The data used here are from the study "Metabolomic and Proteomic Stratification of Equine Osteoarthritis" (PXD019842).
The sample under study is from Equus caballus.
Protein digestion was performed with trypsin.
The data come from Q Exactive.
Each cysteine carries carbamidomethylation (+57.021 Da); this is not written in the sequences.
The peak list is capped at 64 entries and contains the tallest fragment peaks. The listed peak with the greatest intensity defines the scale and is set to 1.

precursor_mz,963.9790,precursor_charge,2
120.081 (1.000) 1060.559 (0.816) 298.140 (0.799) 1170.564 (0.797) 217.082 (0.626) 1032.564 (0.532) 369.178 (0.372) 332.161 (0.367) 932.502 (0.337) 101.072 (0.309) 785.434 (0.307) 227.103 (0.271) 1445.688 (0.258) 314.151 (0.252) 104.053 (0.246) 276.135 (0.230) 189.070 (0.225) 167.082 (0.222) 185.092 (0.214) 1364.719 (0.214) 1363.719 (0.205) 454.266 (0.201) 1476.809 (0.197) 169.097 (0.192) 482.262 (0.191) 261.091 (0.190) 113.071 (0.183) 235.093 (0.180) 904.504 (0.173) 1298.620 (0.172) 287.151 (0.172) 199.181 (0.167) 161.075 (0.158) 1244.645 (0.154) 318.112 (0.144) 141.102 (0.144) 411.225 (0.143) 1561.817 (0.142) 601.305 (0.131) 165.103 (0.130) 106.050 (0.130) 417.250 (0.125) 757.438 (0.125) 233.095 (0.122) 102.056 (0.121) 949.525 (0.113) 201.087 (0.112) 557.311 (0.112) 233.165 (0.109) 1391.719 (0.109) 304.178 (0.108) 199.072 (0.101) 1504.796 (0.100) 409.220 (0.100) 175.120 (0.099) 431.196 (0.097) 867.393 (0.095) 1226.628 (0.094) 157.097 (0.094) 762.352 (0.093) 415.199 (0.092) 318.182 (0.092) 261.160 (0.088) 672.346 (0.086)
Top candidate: FRAPEALFQPSFLGMES [0.99]
Mods: none; Formula: C89H131N21O25S; Theoretical neutral mass: 1925.9346 Da; Bonds covered: 12 of 16; Measured neutral mass: 1925.943 Da; Stretches of unproven order: F1-R2, A3-E5, P10-S11
Peak annotations:
- imm. F, 120.081
- b(9), 1060.559
- int(APE), 298.140
- y(2)-H2O, 217.082
- a(9), 1032.564
- int(APEA), 369.178
- int(PSF), 332.161
- b(8), 932.502
- imm. Q, 101.072
- b(7), 785.434
- int(PSF-H2O), 314.151
- imm. M, 104.053
- a(12)+i, 1364.719
- a(12), 1363.719
- a(13), 1476.809
- y(2), 235.093
- a(8), 904.504
- b(2)-NH3, 287.151
- b(11), 1244.645
- int(GME), 318.112
- int(PEAL), 411.225
- b(14), 1561.817
- b(5), 601.305
- y(1), 106.050
- a(7), 757.438
- imm. E, 102.056
- b(12), 1391.719
- b(2), 304.178
- b(13), 1504.796
- int(LGME), 431.196
- y(8), 867.393
- b(11)-H2O, 1226.628
- int(FLG), 318.182
- b(6), 672.346